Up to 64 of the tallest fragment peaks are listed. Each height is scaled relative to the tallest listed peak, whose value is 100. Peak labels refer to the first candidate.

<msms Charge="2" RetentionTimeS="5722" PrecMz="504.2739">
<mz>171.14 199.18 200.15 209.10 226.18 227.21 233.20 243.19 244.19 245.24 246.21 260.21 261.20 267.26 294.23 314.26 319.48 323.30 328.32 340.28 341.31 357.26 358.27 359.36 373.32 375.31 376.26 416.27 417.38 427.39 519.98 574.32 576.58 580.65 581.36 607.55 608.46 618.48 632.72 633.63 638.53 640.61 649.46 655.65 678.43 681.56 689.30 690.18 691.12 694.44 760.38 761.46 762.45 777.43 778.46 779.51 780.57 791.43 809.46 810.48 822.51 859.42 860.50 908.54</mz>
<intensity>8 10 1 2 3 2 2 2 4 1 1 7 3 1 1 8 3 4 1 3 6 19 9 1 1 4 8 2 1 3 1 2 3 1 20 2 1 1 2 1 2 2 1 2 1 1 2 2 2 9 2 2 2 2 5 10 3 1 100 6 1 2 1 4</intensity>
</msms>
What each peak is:
ion	m/z
y(5)	581.36
y(6) +L	694.44
y(7) +D	809.46
y(8) +V	908.54
b(2) +VV	199.18
b(3) +D	314.26
b(4) +L	427.39
a(2)	171.14
y(7) M+1	810.48
Best candidate: VVDLFDTAK (99%)
Modified residues: none; Theoretical neutral mass: 1006.5335 Da; Mass error: -0.3 ppm; Intensity explained: 52%; Bonds covered: 4 of 8; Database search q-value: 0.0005; Taxon: Bdellovibrio bacteriovorus

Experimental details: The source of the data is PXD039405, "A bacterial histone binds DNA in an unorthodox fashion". Sample conditions: organism: Bdellovibrio bacteriovorus; material: cells; extract: sucrose gradient top fraction (soluble cytosolic proteins); method: LTQ Orbitrap Velos, CID, 120 min stepped gradient. Digestion of the proteins employed trypsin. The peptide ions were fragmented by CID. Fragments were measured at unit resolution, so match them within 0.5 m/z.